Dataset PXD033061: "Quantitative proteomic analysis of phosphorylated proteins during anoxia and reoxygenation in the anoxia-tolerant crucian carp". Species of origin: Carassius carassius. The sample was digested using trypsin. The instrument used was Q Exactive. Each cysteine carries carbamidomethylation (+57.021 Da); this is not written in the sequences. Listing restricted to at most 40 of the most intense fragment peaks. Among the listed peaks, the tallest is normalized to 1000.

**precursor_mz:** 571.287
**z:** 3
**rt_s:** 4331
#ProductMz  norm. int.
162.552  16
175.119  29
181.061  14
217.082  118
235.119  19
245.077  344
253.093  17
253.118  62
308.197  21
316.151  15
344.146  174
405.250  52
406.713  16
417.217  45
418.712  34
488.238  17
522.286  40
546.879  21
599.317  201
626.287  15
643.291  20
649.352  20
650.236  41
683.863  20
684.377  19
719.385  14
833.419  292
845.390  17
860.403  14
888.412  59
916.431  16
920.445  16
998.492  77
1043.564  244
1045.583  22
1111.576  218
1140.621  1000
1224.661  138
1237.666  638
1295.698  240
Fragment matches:
175.119 → y1
599.317 → y5
833.419 → y7
417.217 → y7 2+
1043.564 → y9
522.286 → y9 2+
1140.621 → y10
1237.666 → y11
245.077 → b2
344.146 → b3
217.082 → a2
316.151 → a3
235.119 → PH internal
308.197 → PPI internal
405.250 → PPPI internal
Leading candidate: DEVMPPPIPHPPTER - secure, 99%
Modified residues: none
Calculated mass: 1710.8399 Da
Intensity explained: 74%
Bond coverage: 8 of 14
Neutral mass: 1710.839 Da